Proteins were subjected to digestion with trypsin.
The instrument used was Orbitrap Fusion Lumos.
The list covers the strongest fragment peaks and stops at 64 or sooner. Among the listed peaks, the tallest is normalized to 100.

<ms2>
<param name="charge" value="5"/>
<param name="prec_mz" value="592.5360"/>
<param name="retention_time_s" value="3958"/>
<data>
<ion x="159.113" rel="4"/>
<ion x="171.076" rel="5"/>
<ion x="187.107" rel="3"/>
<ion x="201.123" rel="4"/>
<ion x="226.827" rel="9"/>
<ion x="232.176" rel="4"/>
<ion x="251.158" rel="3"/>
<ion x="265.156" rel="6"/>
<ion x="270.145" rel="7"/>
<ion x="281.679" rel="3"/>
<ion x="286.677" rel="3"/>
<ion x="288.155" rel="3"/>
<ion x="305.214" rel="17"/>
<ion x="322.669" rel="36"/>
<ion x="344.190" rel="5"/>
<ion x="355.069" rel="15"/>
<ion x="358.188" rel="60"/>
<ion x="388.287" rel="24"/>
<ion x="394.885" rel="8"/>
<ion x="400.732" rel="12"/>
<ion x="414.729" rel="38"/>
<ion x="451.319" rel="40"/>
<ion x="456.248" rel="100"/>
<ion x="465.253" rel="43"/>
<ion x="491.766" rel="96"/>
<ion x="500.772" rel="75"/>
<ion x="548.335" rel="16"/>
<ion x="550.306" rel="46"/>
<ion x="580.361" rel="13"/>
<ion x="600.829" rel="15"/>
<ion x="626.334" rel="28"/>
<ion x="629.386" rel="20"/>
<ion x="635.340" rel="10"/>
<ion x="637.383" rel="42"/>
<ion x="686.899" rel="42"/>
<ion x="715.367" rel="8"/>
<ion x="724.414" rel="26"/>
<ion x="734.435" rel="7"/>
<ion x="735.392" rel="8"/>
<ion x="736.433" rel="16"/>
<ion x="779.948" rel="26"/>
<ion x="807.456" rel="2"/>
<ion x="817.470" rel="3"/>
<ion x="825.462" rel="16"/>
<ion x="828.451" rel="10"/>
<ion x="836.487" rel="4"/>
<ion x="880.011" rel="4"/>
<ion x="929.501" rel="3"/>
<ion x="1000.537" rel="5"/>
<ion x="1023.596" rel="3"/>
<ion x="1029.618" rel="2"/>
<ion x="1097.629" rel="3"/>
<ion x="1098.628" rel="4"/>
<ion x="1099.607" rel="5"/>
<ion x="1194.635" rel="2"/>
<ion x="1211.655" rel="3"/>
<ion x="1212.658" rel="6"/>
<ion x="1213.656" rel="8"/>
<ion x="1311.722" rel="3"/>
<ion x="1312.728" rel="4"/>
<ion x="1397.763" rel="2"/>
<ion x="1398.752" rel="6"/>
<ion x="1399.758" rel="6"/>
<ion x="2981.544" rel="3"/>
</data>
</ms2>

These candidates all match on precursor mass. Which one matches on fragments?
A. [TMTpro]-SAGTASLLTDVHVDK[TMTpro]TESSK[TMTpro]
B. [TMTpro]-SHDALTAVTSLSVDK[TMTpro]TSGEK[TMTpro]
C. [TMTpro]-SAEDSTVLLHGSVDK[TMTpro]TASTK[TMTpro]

Chosen: B ([TMTpro]-SHDALTAVTSLSVDK[TMTpro]TSGEK[TMTpro]). Matched fragment ions of the b and y series: 1 for A, 24 for B and 1 for C.

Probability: 99%
Annotation: 456.248 = b6-H2O^2; 491.766 = b7-H2O^2; 500.772 = b7^2; 358.188 = b4^2; 550.306 = b8^2; 465.253 = b6^2; 637.383 = y3; 686.899 = y7^2; 451.319 = y1; 414.729 = b5^2; 322.669 = b3^2; 724.414 = y4; 779.948 = y9^2; 629.386 = y6^2; 305.214 = whole tag; 548.335 = internal DK[TMTpro]; 736.433 = y8^2; 825.462 = y5; 600.829 = b9^2; 580.361 = y2; 828.451 = b5; 635.340 = b10-H2O^2; 715.367 = b4; 735.392 = b12-H2O^2; 734.435 = internal SVDK[TMTpro]; 270.145 = internal VTS-H2O; 265.156 = b2^2; 1099.607 = b8; 1000.537 = b7; 159.113 = internal SV-CO; 836.487 = y10^2; 201.123 = internal VT; 880.011 = y11^2; 187.107 = internal SV; 929.501 = b6; 281.679 = y2-H2O^2; 288.155 = internal VTS; 807.456 = y5-H2O